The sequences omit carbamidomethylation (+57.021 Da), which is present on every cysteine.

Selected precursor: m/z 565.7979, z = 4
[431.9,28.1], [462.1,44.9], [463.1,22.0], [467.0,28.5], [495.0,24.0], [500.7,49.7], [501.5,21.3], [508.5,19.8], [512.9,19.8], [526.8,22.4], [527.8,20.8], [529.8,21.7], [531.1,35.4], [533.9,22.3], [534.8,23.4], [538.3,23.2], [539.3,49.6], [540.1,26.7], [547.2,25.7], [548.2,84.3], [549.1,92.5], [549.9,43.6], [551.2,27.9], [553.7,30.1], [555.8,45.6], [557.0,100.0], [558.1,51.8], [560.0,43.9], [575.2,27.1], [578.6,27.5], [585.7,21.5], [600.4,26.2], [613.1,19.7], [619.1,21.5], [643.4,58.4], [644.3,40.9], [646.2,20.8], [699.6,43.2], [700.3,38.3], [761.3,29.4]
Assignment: KPSAHPPYFEMITDAITTLK, good, 90%
Molecular formula: C104H162N24O30S
Theoretical neutral mass: 2259.1609 Da
Cleavages seen: 7 of 19
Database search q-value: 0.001
Observed mass: 2259.162 Da
Annotation: y4 462.1; y10^2+ 553.7; y5 575.2; b11^2+ 643.4; y6 646.2; b12^2+ 699.6; y7 761.3

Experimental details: Proteins were digested with trypsin. For these spectra the fragmentation method was CID. MS2 resolution: low (0.5 m/z tolerance).